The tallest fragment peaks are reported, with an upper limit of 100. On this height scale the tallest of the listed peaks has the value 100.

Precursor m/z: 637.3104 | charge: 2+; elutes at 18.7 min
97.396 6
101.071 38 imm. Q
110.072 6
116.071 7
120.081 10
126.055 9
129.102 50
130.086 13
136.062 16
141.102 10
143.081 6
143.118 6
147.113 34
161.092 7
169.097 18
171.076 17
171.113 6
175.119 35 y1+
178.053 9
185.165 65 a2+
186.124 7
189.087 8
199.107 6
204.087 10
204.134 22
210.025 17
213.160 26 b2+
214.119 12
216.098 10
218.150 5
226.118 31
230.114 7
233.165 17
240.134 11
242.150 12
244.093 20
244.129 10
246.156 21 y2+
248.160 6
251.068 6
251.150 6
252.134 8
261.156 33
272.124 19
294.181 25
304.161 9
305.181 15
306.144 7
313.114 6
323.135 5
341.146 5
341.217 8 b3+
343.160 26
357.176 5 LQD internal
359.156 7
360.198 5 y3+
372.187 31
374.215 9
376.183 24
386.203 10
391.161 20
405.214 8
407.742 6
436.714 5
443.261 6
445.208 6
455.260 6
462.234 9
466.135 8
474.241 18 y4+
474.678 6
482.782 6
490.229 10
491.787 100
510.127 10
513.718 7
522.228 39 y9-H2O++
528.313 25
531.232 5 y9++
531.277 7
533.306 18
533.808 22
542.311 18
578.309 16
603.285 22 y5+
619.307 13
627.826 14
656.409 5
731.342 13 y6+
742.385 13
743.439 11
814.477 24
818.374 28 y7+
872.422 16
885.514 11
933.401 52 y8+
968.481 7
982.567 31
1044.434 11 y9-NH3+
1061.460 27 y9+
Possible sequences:
* VLQDSQENNAR (0.99)
Formula: C50H84N18O21 | Monoisotopic mass: 1272.6058 Da | Precursor mass error: +0.3 ppm | Explained intensity: 27% | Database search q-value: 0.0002 | Taxon: Porites lobata | Observed mass: 1272.606 Da | Order taken from the database: V1-L2
Looks chimeric with: TSTPAASKPGAVGK, 2+, precursor 636.35. Ions: 147.113 is y1+, 189.087 is b2+, 204.134 is y2+, 528.313 is y6+, 656.409 is y7+, 743.439 is y8+, 814.477 is y9+, 885.514 is y10+, 982.567 is y11+

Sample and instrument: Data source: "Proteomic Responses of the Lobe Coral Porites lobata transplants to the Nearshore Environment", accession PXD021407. The biological material was derived from Porites lobata. Sample details: material: coral fragment; extract: host S9 post-mitochondrial protein fraction, tryptic digest. The peptides come from proteins digested with trypsin. Spectra were recorded on Q Exactive using HCD fragmentation.